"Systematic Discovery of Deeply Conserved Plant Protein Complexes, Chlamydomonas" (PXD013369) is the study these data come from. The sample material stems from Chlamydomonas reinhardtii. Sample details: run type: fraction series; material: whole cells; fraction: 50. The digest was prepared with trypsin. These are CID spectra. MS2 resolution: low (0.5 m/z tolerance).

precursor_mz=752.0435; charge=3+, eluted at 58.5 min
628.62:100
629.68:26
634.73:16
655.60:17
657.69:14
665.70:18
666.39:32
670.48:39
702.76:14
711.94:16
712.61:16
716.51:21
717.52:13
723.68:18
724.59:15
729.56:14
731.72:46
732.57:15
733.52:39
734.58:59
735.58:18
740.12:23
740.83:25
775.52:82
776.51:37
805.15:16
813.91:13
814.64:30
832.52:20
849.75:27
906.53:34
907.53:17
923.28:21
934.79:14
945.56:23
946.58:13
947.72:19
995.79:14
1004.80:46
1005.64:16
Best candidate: DLYNNIVLSGGTTMFPGIADR
Conf.: 0.90
Modified residues: none
Chemical formula: C99H156N26O32S
Theoretical neutral mass: 2253.1100 Da
Cleavages seen: 7 of 20
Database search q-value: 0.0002
Neutral mass: 2253.109 Da
Assignments:
ion	m/z
y6	628.62
y7	775.52
y8	906.53
y13²⁺	655.60
y14²⁺	711.94
b6	733.52
b7	832.52
b8	945.56
b15²⁺	813.91
b18²⁺	947.72
y6 isotope	629.68
y7 isotope	776.51
y8 isotope	907.53
b8 isotope	946.58